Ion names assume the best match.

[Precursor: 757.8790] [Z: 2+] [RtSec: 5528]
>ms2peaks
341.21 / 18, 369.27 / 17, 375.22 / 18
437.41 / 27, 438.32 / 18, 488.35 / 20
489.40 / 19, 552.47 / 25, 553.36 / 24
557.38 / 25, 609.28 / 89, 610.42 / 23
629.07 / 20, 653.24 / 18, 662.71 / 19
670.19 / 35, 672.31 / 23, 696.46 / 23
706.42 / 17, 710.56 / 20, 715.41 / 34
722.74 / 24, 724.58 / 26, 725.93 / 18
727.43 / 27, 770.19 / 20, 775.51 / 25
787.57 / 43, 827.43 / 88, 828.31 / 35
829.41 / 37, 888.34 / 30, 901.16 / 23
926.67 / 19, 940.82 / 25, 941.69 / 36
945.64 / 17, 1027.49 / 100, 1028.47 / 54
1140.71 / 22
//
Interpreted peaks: 437.41 [y3 +VYR], 552.47 [y4 +D], 609.28 [y5 +G], 827.43 [y7 +AF], 940.82 [y8 +L], 1027.49 [y9 +S], 1140.71 [y10 +I], 375.22 [b4], 488.35 [b5 +I], 557.38 [b6-H2O], 945.64 [b10-H2O], 610.42 [y5 isotope], 828.31 [y7 isotope], 1028.47 [y9 isotope]
Putative IDs:
1. TSDAISLAFGDVYR (confident, 99%)
Mods: none

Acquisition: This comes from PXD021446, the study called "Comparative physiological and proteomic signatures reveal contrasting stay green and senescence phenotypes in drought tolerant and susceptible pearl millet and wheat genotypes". The study covers Triticum aestivum and [Pennisetum] glaucum subsp. monodii. Comparative physiological and proteomic study of drought stress responses in drought-tolerant and susceptible genotypes of pearl millet (843-22B, ICTP8203) and wheat (White Fife, TRI 5630). Roots, leaves and seeds were collected from well-watered control and drought-stressed plants with four biological replicates per condition to define stay-green and senescence proteome signatures. Conditions of this sample: extract: total protein, SDS-PAGE pre-fractionated, in-gel tryptic digest. Protease used: trypsin. Data were collected with CID fragmentation on LTQ Orbitrap Elite. Fragment m/z values are accurate only to about 0.5.